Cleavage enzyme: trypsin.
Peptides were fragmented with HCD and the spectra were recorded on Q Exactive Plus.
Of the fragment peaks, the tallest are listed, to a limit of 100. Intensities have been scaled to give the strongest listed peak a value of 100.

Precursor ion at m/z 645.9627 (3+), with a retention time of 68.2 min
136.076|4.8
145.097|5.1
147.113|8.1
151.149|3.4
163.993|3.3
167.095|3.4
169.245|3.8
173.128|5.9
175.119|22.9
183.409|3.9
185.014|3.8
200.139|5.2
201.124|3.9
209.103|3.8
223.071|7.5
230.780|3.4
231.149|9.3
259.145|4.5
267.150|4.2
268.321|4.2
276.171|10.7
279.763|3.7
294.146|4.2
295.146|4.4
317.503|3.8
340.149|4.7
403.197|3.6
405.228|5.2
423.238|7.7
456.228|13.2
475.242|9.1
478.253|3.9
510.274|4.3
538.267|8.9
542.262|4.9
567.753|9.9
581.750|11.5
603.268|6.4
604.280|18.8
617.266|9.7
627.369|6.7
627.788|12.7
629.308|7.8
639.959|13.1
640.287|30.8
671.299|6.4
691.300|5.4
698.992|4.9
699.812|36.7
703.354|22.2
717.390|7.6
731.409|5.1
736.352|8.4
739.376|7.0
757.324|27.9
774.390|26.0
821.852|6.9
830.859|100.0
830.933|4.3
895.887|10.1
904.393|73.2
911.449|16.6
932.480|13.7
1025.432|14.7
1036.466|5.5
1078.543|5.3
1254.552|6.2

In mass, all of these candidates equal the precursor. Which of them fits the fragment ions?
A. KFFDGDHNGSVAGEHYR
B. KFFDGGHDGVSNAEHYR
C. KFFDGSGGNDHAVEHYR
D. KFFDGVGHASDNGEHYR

Selected: C, KFFDGSGGNDHAVEHYR.

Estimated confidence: 99%
Identified fragments: 830.859 -> y15^2+, 904.393 -> y16^2+, 699.812 -> y13^2+, 640.287 -> precursor-NH3^3+, 757.324 -> y14^2+, 774.390 -> y6, 175.119 -> y1, 703.354 -> y5, 604.280 -> y4, 911.449 -> y7, 1025.432 -> b10, 456.228 -> y7^2+, 639.959 -> precursor-H2O^3+, 627.788 -> y11^2+, 581.750 -> b11^2+, 276.171 -> b2, 895.887 -> y16-NH3^2+, 617.266 -> b12^2+, 475.242 -> y3, 538.267 -> b4, 423.238 -> b3, 821.852 -> y15-H2O^2+, 603.268 -> y16^3+, 671.299 -> y12^2+, 1254.552 -> y11, 691.300 -> y13-NH3^2+, 405.228 -> b3-H2O, 136.076 -> immonium Y, 259.145 -> b2-NH3, 295.146 -> internal FF, 510.274 -> a4, 267.150 -> internal FF-CO, 209.103 -> internal HA